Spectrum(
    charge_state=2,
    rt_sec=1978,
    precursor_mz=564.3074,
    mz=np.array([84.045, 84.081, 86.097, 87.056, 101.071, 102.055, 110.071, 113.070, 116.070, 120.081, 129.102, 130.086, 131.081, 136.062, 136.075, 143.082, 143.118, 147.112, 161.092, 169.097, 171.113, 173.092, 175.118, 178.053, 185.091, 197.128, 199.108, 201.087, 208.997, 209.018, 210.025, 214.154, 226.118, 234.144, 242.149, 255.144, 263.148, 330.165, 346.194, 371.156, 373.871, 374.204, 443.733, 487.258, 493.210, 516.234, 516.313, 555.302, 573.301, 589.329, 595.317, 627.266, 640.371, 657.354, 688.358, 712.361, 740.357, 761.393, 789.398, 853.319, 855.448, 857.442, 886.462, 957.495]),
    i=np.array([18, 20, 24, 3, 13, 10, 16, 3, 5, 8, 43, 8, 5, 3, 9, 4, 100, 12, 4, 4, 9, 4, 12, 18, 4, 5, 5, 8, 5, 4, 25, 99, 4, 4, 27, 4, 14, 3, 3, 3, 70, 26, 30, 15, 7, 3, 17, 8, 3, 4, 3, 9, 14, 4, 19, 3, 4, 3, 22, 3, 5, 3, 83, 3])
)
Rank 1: [Carbamidomethyl]-LAPTGDGAQIK (0.85)
Chemical formula: C48H82N14O17 | Monoisotopic mass: 1126.5982 Da | Precursor error: +1.8 ppm | Intensity explained: 59% | Bond coverage: 6 of 10 | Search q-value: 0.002 | Stretches of unproven order: P3-T4, G5-D6, G7-A8, Q9-I10
Interpreted peaks: 84.045 immonium Q-NH3, 84.081 immonium K-NH3, 86.097 immonium L/I, 101.071 immonium Q, 129.102 y1-H2O, 130.086 y1-NH3, 143.118 a1, 147.112 y1, 169.097 AP internal, 171.113 b1, 199.108 PT internal, 214.154 a2, 242.149 b2, 371.156 PTGD internal, 443.733 y9(2+), 516.313 y5, 555.302 precursor-H2O(2+), 688.358 y7, 712.361 a8, 740.357 b8, 886.462 y9, 957.495 y10

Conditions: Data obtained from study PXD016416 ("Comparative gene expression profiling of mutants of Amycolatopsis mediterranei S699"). The sample derives from Amycolatopsis mediterranei S699. Conditions of this sample: material: cells. The sample was digested using trypsin. MS instrument: Q Exactive.